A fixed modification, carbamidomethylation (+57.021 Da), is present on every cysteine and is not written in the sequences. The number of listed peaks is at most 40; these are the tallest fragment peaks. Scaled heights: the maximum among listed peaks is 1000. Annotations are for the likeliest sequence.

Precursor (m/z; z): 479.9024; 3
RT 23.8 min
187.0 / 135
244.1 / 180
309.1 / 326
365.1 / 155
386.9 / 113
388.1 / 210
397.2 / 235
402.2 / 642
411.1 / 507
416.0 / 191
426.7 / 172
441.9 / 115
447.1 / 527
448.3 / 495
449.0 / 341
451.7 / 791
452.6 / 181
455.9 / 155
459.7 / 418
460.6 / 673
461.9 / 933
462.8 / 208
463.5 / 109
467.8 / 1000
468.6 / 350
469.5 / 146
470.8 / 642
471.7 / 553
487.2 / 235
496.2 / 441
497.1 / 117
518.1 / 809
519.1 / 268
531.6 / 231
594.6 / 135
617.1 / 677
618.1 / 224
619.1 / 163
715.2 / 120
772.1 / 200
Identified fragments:
447.1,y4
518.1,y5 +A
617.1,y6 +V
309.1,y6^2+
416.0,y8^2+ +DV
411.1,b8^2+
460.6,b9^2+ +V
496.2,b10^2+ +A
402.2,b8-H2O^2+
451.7,b9-H2O^2+
487.2,b10-H2O^2+
519.1,y5 isotope
618.1,y6 isotope
Top hit: EAGTTM[Oxidation]DVVAAQTK
How sure: highly likely
Modified residues: oxidation on M6 | Formula: C58H100N16O24S | Precursor mass error: +2.5 ppm | Backbone bonds with an ion: 4 of 13 | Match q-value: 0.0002 | Order not fixed by the main ion series: E1-M6, D7-V8, A11-K14

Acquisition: The proteins had been digested by trypsin. The experiment used CID for fragmentation. Fragment tolerance: 0.5 m/z.